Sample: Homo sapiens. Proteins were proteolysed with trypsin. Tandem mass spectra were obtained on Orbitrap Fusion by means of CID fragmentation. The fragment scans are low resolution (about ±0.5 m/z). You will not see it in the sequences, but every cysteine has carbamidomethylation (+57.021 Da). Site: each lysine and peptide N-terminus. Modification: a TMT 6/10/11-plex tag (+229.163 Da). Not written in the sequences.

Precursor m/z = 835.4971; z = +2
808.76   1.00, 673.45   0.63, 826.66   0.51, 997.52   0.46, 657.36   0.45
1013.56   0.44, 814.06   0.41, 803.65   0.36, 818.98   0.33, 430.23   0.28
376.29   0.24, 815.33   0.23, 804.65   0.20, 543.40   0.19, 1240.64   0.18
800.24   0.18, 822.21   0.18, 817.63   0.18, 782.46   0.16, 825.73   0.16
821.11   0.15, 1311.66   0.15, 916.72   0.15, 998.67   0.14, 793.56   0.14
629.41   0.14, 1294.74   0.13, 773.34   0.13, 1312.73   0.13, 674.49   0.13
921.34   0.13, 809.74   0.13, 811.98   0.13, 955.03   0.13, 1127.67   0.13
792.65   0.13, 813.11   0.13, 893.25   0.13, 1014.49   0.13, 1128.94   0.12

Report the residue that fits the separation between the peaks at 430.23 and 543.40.
The interval measures 113.17 and matches leucine or isoleucine (L/I), residue mass 113.08.

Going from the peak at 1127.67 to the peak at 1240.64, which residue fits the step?
The two peaks differ by 112.97; this matches leucine or isoleucine (L/I), residue mass 113.08.

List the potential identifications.
SLLNPQDTPVK
Probability: 0.99

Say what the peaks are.
376.29: y1, 673.45: y4, 1013.56: y7, 1127.67: y8, 1240.64: y9, 430.23: b2, 543.40: b3, 657.36: b4, 997.52: b7, 1294.74: b10, 629.41: a4, 826.66: precursor-H2O²⁺, 674.49: y4+i, 998.67: b7+i, 1014.49: y7+i